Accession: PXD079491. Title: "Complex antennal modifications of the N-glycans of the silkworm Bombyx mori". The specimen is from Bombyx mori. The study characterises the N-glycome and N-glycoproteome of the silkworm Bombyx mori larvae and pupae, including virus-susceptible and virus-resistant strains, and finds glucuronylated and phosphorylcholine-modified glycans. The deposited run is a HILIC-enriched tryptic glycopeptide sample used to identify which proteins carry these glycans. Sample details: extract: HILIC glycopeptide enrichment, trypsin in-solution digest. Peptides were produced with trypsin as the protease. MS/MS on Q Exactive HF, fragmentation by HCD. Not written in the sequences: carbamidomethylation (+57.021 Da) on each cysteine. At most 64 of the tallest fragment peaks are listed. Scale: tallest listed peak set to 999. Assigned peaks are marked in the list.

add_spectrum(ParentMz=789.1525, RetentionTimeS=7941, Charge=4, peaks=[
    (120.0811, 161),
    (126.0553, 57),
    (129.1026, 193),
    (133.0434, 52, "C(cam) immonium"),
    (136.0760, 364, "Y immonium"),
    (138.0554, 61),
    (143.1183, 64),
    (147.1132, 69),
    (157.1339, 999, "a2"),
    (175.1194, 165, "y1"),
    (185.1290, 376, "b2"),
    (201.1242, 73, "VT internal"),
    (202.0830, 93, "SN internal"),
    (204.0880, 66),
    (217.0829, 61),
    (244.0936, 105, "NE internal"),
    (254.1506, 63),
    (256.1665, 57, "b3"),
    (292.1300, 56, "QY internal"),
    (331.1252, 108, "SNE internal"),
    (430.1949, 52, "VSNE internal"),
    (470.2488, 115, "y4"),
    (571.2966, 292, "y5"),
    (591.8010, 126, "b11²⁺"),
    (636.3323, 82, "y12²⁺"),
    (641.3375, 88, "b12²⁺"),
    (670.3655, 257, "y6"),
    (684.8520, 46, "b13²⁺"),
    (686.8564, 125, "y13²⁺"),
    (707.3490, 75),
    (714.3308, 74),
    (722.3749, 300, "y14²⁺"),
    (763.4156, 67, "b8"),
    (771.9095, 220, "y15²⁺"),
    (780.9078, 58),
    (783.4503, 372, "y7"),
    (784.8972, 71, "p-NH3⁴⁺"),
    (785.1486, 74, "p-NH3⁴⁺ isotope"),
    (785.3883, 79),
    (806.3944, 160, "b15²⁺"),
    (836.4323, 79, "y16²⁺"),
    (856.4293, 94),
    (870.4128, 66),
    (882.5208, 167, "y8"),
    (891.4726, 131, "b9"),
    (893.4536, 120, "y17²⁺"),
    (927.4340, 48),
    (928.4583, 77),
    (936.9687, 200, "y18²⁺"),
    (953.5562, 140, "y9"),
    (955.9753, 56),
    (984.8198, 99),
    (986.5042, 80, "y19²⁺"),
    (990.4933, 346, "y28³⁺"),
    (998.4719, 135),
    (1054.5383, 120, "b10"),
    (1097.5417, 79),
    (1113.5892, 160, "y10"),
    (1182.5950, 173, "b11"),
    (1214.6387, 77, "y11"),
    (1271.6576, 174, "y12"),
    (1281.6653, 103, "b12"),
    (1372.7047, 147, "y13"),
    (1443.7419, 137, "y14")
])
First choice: AIADGVHVQYQVSNEVATGTCAVLVTGTHR (secure)
Mods: only the fixed ones; Theoretical neutral mass: 3152.5673 Da; Error: +4.3 ppm; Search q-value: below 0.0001; Source protein: Adenosine kinase (692855, Q2F635); Order not fixed by the main ion series: A1-I2, D4-V8, G27-H29